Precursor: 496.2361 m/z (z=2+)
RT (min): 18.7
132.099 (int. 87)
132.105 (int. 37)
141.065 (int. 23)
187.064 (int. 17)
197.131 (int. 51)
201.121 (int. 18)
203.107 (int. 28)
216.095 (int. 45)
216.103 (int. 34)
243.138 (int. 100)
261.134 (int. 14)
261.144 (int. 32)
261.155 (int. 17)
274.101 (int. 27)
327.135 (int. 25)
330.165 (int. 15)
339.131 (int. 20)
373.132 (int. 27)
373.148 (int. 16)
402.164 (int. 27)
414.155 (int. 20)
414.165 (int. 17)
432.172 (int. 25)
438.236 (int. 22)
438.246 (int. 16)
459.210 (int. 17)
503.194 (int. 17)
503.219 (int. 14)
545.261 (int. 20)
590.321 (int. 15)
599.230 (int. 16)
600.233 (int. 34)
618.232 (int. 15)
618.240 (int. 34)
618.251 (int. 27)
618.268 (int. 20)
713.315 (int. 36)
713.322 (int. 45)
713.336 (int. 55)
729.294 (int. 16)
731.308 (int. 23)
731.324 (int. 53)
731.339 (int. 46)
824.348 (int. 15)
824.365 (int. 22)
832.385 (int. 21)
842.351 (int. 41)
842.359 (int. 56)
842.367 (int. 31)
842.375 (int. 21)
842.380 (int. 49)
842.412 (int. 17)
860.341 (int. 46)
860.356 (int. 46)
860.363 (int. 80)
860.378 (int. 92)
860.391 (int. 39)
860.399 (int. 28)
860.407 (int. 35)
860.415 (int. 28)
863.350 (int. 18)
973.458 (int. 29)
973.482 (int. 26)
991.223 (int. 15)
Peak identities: 243.138 is y2-H2O | 132.099 is y1 | 860.363 is b8 | 731.324 is b7 | 842.351 is b8-H2O | 713.315 is b7-H2O | 600.233 is b6-H2O | 618.240 is b6 | 261.144 is y2 | 274.101 is b3 | 402.164 is b4 | 432.172 is SQTD internal | 187.064 is b2 | 459.210 is TDIE internal | 330.165 is TDI internal | 590.321 is y5 | 503.219 is b5
Rank 1: GESQTDIEI [99%]
Calculated monoisotopic mass: 990.4506 Da | Mass error: +7.1 ppm | Backbone bonds with an ion: 7 of 8 | Protein: T-complex protein 1 subunit gamma (CCT3, P49368) | Organism: Homo sapiens | Neutral mass: 990.458 Da | Residues the ladder does not order: G1-E2

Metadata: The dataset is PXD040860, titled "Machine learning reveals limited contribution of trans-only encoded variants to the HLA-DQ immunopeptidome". Species: Homo sapiens. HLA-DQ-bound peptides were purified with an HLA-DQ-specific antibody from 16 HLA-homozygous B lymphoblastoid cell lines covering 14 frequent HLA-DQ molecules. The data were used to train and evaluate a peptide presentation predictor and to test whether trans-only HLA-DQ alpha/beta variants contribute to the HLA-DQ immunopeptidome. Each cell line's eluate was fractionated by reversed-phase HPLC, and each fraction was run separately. Take into account that no protease digestion was applied to these peptides. The mass spectrometer was TripleTOF 5600.